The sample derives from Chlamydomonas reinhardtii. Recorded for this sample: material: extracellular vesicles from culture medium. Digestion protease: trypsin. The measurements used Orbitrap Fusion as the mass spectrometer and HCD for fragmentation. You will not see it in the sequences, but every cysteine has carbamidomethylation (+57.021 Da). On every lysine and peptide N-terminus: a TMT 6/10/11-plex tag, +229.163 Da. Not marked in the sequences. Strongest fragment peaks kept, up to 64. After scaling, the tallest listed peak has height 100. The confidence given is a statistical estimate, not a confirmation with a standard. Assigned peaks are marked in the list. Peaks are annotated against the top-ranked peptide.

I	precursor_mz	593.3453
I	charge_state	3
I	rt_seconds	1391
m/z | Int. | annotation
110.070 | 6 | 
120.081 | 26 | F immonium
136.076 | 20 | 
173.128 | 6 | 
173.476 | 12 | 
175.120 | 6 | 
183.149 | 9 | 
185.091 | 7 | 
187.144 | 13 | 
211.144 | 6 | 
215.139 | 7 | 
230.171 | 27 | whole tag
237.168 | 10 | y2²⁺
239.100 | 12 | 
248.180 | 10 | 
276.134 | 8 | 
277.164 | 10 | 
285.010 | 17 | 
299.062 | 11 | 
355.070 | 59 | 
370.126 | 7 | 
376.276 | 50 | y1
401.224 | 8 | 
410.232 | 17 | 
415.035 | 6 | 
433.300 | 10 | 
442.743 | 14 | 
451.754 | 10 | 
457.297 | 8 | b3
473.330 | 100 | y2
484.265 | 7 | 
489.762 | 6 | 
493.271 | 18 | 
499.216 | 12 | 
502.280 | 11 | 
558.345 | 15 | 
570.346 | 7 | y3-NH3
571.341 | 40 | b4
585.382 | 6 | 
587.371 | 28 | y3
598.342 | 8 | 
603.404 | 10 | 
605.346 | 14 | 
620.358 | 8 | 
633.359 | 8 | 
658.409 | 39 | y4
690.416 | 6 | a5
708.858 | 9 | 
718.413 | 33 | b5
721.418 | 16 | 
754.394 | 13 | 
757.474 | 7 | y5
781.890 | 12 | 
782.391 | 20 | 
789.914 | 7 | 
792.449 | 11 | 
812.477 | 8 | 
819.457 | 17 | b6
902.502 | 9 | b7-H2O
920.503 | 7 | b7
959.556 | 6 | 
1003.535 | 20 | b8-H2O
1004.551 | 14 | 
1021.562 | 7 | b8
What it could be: {"GGINFTTTVANPK": "very high"}
Modified residues: only the fixed ones
Elemental formula: C74[13C]8H134N18[15N]2O23
Monoisotopic mass: 1777.0140 Da
Mass error: +0.1 ppm
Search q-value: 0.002
Measured neutral mass: 1777.014 Da